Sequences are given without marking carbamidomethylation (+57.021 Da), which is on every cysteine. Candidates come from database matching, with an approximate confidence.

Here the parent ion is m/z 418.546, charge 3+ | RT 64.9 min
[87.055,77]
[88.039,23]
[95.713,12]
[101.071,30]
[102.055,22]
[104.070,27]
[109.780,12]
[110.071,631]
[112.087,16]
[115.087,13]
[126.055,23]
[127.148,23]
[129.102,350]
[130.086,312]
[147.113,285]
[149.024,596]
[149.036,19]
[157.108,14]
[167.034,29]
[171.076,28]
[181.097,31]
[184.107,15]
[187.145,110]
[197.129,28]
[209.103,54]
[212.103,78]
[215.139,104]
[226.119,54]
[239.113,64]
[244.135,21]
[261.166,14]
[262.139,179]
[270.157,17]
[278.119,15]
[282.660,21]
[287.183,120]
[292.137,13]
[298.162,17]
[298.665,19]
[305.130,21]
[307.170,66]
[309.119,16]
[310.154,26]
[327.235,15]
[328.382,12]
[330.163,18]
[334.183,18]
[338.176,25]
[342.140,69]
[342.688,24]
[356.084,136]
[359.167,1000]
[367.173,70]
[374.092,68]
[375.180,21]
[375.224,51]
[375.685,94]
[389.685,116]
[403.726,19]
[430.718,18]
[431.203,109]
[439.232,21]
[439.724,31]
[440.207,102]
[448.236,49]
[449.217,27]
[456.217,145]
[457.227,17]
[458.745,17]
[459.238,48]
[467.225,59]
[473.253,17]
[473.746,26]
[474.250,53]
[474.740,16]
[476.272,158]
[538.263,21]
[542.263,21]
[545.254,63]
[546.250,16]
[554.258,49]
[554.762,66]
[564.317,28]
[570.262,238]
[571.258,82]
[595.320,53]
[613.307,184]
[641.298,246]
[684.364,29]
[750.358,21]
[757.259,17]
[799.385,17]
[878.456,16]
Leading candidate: RSDPNAHTLDK, 99%
Modified residues: none
Formula: C51H84N18O19
Precursor neutral mass: 1252.616 Da
Residues whose order the peaks leave open: R1-D3
Annotation: 87.055 [immonium N]; 88.039 [immonium D]; 110.071 [immonium H]; 112.087 [immonium R-NH3]; 129.102 [y1-H2O]; 130.086 [y1-NH3]; 147.113 [y1]; 184.107 [PN-CO internal]; 187.145 [TL-CO internal]; 197.129 [TL-H2O internal]; 209.103 [AH internal]; 212.103 [PN internal]; 215.139 [TL internal]; 239.113 [HT internal]; 262.139 [y2]; 298.162 [y5-H2O^2+]; 307.170 [y5^2+]; 310.154 [AHT internal]; 330.163 [TLD internal]; 342.140 [b3-NH3]; 342.688 [y6^2+]; 359.167 [b3]; 375.224 [y3]; 389.685 [b7^2+]; 431.203 [b8-H2O^2+]; 439.232 [y8-H2O^2+]; 439.724 [y8-NH3^2+]; 440.207 [b8^2+]; 448.236 [y8^2+]; 456.217 [b4]; 459.238 [y4-NH3]; 467.225 [HTLD internal]; 476.272 [y4]; 545.254 [b10-H2O^2+]; 554.258 [b10^2+]; 554.762 [b10^2+ isotope]; 570.262 [b5]; 595.320 [y5-H2O]; 613.307 [a6]; 641.298 [b6]; 684.364 [y6]

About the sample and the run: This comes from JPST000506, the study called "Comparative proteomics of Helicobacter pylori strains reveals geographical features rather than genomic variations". Recorded for this sample: organism: Helicobacter pylori. Proteins were subjected to digestion with trypsin.